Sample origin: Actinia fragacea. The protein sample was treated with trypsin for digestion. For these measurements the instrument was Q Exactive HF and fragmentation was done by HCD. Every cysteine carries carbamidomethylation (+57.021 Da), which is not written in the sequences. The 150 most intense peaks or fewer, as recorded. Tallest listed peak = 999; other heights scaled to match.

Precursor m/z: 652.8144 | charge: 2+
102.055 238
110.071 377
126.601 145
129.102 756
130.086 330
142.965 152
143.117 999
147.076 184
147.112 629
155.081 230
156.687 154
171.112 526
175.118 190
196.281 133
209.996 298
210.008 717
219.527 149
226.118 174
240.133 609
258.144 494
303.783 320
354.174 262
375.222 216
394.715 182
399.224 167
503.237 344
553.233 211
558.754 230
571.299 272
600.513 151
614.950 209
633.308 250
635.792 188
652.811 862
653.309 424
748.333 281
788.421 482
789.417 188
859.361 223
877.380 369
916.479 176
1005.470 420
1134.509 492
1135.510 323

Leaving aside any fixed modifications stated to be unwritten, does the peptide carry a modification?
None to report.

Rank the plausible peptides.
#1 AVEKEDEEVEK (prob. 99%)

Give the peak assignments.
147.112,y1 +K
375.222,y3 +VE
633.308,y5 +EE
748.333,y6 +D
877.380,y7 +E
1005.470,y8 +K
503.237,y8²⁺
1134.509,y9 +E
171.112,b2 +AV
129.102,y1-H2O
130.086,y1-NH3
258.144,y2-H2O
859.361,y7-H2O
558.754,y9-H2O²⁺
143.117,a2
652.811,parent²⁺
102.055,imm. E
653.309,parent²⁺ M+1
1135.510,y9 M+1

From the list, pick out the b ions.
b2.

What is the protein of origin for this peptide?
Pollen-specific leucine-rich repeat extensin-like protein 3 (LOC116296508, A0A6P8I5X6, Actinia tenebrosa), residues 272 to 282.